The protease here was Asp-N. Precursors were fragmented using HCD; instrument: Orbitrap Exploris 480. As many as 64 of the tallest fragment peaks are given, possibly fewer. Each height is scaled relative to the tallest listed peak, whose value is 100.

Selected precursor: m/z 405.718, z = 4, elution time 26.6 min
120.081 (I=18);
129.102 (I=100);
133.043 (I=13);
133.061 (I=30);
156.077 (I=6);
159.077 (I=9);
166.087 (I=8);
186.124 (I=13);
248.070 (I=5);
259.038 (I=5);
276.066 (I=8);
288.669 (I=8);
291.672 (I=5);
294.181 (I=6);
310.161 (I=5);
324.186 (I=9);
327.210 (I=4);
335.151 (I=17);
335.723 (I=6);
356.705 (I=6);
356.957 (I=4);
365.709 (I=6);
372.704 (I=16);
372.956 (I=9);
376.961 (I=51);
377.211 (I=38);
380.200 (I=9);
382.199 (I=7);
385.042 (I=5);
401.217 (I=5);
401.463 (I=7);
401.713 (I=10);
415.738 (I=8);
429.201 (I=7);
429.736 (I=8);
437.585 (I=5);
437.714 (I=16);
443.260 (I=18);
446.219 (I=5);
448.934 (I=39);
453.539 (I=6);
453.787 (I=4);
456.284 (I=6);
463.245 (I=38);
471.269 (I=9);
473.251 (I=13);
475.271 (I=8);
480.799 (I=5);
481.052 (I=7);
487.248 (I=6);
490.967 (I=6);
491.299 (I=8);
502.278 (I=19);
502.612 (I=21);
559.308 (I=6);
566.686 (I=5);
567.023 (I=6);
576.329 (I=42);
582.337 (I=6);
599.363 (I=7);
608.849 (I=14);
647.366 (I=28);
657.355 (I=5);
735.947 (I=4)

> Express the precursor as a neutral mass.
1618.843 Da, found by subtracting 1.00728 from the m/z and multiplying the difference by 4.

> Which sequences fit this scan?
DC(+57.02)KVRSQVALKRC(+57.02)
Match probability: 0.99

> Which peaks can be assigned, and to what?
C(cam) immonium 133.043; a2 248.070; b2 276.066; y4++ 288.669; y5++ 324.186; y2 335.151; y12++++ 376.961; y12++++ M+1 377.211; prec-H2O++++ 401.217; prec-NH3++++ 401.463; prec-NH3++++ M+1 401.713; b7-NH3++ 429.201; b7++ 437.714; y3-NH3 446.219; y11+++ 448.934; y3 463.245; int. VRSQ 471.269; b8++ 487.248; y12+++ 502.278; y12+++ M+1 502.612; y4 576.329; y10++ 608.849; y5 647.366